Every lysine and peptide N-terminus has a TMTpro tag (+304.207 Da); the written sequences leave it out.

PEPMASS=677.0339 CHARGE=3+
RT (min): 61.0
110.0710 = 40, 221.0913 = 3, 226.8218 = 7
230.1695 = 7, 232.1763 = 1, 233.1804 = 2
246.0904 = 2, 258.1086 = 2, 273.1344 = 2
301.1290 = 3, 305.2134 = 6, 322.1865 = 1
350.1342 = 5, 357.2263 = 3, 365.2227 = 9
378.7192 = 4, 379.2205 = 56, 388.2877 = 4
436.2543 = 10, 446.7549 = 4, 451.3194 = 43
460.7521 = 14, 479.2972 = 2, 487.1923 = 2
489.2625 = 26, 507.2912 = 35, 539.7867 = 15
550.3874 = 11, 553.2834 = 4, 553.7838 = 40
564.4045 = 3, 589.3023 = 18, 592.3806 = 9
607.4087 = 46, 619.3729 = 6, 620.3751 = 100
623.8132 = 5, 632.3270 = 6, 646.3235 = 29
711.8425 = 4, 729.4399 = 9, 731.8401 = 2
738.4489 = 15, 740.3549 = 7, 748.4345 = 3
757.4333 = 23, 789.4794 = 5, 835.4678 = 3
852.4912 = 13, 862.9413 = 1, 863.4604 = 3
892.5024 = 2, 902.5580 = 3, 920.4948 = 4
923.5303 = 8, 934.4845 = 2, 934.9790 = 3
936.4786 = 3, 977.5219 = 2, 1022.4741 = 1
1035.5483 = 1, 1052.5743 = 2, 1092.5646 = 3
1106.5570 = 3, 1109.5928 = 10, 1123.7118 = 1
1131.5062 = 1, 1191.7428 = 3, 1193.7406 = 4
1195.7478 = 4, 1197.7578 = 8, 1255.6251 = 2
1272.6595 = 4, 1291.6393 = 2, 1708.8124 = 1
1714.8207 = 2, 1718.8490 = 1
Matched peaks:
m/z 451.3194: y1
m/z 550.3874: y2
m/z 607.4087: y3
m/z 738.4489: y4
m/z 852.4912: y5
m/z 923.5303: y6
m/z 1052.5743: y7
m/z 1109.5928: y8
m/z 1272.6595: y9
m/z 436.2543: b1
m/z 507.2912: b2
m/z 620.3751: b3
m/z 757.4333: b4
m/z 379.2205: b4^2+
m/z 920.4948: b5
m/z 460.7521: b5^2+
m/z 977.5219: b6
m/z 489.2625: b6^2+
m/z 1106.5570: b7
m/z 553.7838: b7^2+
m/z 589.3023: b8^2+
m/z 1291.6393: b9
m/z 646.3235: b9^2+
m/z 711.8425: b10^2+
m/z 740.3549: b11^2+
m/z 835.4678: y5-NH3
m/z 1035.5483: y7-NH3
m/z 1092.5646: y8-NH3
m/z 1255.6251: y9-NH3
m/z 731.8401: b11-NH3^2+
m/z 479.2972: a2
m/z 592.3806: a3
m/z 729.4399: a4
m/z 892.5024: a5
m/z 221.0913: internal YG
m/z 246.0904: internal NM
m/z 258.1086: internal GEA
m/z 273.1344: internal HY-CO
m/z 301.1290: internal HY
m/z 322.1865: internal ALH
m/z 350.1342: internal YGE
m/z 487.1923: internal HYGE
m/z 110.0710: imm(H)
m/z 305.2134: tag ion
Sequence: MALHYGEANMGVK
Probability: 0.99
Other candidates: none
Modifications: only the fixed ones; Elemental formula: C77[13C]14H147N19[15N]4O24S2; Theoretical neutral mass: 2028.0782 Da; Mass error: +0.8 ppm; Explained intensity: 83%; Bonds covered: 12 of 12; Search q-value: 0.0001; Protein's organism: Bdellovibrio bacteriovorus; Precursor neutral mass: 2028.080 Da

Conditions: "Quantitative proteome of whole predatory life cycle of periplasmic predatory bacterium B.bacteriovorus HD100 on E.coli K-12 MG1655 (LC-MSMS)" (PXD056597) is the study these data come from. The material is from Bdellovibrio bacteriovorus HD100. Sample conditions: strain: HD100 and K-12 MG1655; material: cell pellet; genotype: wild type; medium: Ca/HEPES buffer. Protein cleavage by trypsin. Which instrument? Orbitrap Fusion Lumos.